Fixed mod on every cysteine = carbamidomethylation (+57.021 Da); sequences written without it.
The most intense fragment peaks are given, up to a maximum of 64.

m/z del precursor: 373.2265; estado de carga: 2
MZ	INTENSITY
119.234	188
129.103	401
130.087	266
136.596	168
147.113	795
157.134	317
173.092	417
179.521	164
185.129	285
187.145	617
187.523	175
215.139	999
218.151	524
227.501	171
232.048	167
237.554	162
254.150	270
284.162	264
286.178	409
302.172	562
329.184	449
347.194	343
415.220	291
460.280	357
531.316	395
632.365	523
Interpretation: ITALEAK
Confidence: 99%
Mods: none; Elemental formula: C33H60N8O11; Calculated mass: 744.4382 Da; Explained intensity: 76%; Backbone bonds with an ion: 6 of 6; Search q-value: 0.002; Residues the ladder does not order: none
Ion assignments: 147.113 (y1); 218.151 (y2); 347.194 (y3); 460.280 (y4); 531.316 (y5); 632.365 (y6); 215.139 (b2); 286.178 (b3); 129.103 (y1-H2O); 130.087 (y1-NH3); 329.184 (y3-H2O); 187.145 (a2); 157.134 (int. AL-CO); 173.092 (int. TA); 185.129 (int. AL); 415.220 (int. TALE)

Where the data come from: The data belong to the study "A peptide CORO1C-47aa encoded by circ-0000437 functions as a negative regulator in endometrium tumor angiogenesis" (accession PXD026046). The sample material stems from Homo sapiens. Sample details: strain: Ishikawa; material: cells; treatment: anti-HA immunoprecipitation. Protease: trypsin. Acquisition: HCD on LTQ Orbitrap Elite.